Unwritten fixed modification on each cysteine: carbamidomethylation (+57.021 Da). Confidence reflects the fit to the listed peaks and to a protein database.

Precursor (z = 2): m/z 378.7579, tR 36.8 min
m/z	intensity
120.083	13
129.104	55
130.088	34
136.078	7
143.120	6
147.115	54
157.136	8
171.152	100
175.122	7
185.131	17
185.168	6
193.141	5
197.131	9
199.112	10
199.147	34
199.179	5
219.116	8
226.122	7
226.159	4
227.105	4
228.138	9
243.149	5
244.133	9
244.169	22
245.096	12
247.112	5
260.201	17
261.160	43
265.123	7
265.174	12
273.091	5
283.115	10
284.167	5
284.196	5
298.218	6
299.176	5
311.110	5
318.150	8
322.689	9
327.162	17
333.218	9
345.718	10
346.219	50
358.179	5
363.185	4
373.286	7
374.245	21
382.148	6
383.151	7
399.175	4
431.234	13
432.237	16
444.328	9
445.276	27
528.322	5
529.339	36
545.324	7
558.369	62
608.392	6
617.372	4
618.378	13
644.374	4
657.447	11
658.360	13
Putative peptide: VVIAINK
Confidence: 75%
Not ruled out: VVLAINK, probability 20%
Leucine and isoleucine cannot be told apart here.
Fragment matches for the leading candidate: 129.104 -> y1-H2O | 130.088 -> y1-NH3 | 147.115 -> y1 | 157.136 -> int(IA-CO) | 171.152 -> a2 | 185.131 -> int(IA) | 199.147 -> b2 | 228.138 -> int(IN) | 243.149 -> y2-H2O | 244.133 -> y2-NH3 | 261.160 -> y2 | 298.218 -> int(IAI) | 299.176 -> int(AIN) | 374.245 -> y3 | 558.369 -> y5

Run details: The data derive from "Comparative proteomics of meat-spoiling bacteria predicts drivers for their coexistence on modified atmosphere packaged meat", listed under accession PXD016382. Experimental condition: material: bacterial cells; medium: meat simulation medium; time: exponential growth phase. The digestion used trypsin. Mass spectrometer Q Exactive HF-X, fragmentation HCD.